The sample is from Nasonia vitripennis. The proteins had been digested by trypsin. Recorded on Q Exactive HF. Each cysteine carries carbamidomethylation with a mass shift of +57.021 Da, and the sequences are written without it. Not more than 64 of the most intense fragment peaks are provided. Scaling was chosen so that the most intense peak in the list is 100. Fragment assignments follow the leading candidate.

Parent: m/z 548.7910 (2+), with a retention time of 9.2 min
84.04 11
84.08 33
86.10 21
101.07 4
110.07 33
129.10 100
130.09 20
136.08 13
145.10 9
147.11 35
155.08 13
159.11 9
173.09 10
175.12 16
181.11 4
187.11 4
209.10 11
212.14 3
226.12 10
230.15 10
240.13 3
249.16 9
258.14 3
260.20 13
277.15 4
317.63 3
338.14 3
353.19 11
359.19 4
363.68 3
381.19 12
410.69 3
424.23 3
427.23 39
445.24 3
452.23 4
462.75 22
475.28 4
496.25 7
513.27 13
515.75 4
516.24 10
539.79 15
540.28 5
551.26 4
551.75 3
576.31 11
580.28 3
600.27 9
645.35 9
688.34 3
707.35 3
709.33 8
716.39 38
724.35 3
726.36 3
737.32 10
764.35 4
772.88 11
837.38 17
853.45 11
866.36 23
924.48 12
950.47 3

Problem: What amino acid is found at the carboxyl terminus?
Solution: Lysine, symbol K.

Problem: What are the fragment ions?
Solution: y1 +K (147.11) | y2 +L (260.20) | y5 +QEQ (645.35) | y6 +A (716.39) | y7 +H (853.45) | y7(2+) (427.23) | y8 +A (924.48) | y8(2+) (462.75) | y9(2+) +T (513.27) | b2 +AT (173.09) | b4 +AH (381.19) | b5 +A (452.23) | b6 +Q (580.28) | b7 +E (709.33) | b8 +Q (837.38) | b9 +L (950.47) | y1-18 (129.10) | y1-17 (130.09) | b2-18 (155.08) | b3-18 (226.12) | a2 (145.10) | a4 (353.19) | a5 (424.23) | prec-18(2+) (539.79) | prec-17(2+) (540.28) | AH-28 internal (181.11) | AH internal (209.10) | imm. E-18 (84.04) | imm. K-17 (84.08) | imm. L/I (86.10) | imm. Q (101.07) | imm. H (110.07)

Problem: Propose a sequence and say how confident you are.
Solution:
1. ATAHAQEQLK (0.99)

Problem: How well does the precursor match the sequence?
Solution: Error +0.2 ppm vs. calculated m/z 548.7909.